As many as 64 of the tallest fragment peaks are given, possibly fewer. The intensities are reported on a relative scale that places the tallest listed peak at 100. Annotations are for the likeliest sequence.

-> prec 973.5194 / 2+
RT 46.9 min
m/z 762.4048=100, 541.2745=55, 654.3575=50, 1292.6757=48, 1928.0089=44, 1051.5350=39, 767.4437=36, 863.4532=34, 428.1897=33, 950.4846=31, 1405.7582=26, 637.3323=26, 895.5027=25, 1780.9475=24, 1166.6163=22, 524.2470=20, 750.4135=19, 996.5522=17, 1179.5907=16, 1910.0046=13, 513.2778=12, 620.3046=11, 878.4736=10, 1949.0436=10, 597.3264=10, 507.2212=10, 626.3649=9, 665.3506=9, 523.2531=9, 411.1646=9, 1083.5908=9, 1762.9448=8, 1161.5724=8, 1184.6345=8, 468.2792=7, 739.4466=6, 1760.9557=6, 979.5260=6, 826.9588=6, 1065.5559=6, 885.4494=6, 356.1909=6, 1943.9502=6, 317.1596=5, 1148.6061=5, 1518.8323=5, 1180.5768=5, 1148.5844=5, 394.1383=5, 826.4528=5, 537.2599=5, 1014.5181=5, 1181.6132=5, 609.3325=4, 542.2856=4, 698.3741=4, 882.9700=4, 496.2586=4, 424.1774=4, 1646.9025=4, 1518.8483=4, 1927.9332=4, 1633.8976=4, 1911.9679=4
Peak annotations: 424.1774: y3 | 537.2599: y4 | 665.3506: y5 | 762.4048: y6 | 863.4532: y7 | 950.4846: y8 | 1051.5350: y9 | 1179.5907: y10 | 1292.6757: y11 | 1405.7582: y12 | 1518.8483: y13 | 1646.9025: y14 | 1760.9557: y15 | 428.1897: b4 | 541.2745: b5 | 654.3575: b6 | 767.4437: b7 | 895.5027: b8 | 996.5522: b9 | 1083.5908: b10 | 1184.6345: b11 | 826.4528: b15(2+) | 1780.9475: b16 | 1161.5724: y10-H2O | 411.1646: b4-NH3 | 524.2470: b5-NH3 | 637.3323: b6-NH3 | 750.4135: b7-NH3 | 878.4736: b8-NH3 | 979.5260: b9-NH3 | 1166.6163: b11-H2O | 1633.8976: b15-H2O | 1762.9448: b16-H2O | 513.2778: a5 | 626.3649: a6 | 739.4466: a7 | 356.1909: int NQI | 468.2792: int PKLE | 597.3264: int PKLEE | 826.9588: b15(2+) M+1
Sequence: ANNQIILQTSTPKLEEF
Conf.: 0.99
Lower-ranked matches: -
Modified residues: none
Precursor mass error: +4.4 ppm
Share of listed intensity explained: 81%
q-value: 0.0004
From protein: DUF4403 family protein (D1632_02545, A0A3M7LI18)
Residues: 127-143
Species: Chryseobacterium nematophagum
Termini: one end was not made by the enzyme
Residues whose order the peaks leave open: A1-N2

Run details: The sample was taken from Chryseobacterium nematophagum. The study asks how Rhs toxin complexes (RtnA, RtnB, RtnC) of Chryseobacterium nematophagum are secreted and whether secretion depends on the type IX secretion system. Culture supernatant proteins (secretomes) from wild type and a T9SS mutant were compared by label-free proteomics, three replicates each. The sample: material: culture supernatant (secreted proteins); genotype: wild type; time: overnight culture; extract: TCA precipitation. Enzymatic digestion was performed using trypsin. Measured on timsTOF HT.